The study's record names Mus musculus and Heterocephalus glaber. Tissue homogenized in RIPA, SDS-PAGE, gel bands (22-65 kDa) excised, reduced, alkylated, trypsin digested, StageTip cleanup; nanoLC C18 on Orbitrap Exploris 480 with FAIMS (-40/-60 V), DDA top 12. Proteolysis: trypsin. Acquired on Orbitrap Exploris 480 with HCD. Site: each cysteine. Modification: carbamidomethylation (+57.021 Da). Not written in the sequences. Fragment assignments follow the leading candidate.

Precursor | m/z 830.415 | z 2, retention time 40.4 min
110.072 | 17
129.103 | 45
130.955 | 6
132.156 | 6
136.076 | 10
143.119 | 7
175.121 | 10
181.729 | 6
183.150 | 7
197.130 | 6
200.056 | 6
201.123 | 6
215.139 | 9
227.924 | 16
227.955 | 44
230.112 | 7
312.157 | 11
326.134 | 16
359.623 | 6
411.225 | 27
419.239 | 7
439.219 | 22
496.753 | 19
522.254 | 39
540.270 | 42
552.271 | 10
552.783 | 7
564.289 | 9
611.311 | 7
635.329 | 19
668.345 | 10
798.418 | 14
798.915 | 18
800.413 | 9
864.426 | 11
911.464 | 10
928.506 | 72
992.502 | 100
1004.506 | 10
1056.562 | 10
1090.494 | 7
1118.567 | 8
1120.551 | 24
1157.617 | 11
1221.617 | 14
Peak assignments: y4 (564.289) | y5 +A (635.329) | y8 +PLM(ox) (992.502) | y8 2+ (496.753) | y9 +Q (1120.551) | y10 +T (1221.617) | y10 2+ (611.311) | b3 +(pyro)-QVD (326.134) | b4 +L (439.219) | b5 +T (540.270) | y1-H2O (129.103) | y8-CH4SO (928.506) | y9-CH4SO (1056.562) | y9-NH3 2+ (552.271) | y10-CH4SO (1157.617) | b5-H2O (522.254) | a4 (411.225) | parent-CH4SO 2+ (798.418) | internal LT-H2O (197.130) | internal LT (215.139) | internal TQ (230.112) | parent-CH4SO 2+ isotope (798.915)
Peptide: (pyro)-QVDLTQPLM(ox)ATCRK
Estimated confidence: 90%
Intensity explained: 69% | Backbone bonds with an ion: 6 of 13 | Measured neutral mass: 1658.815 Da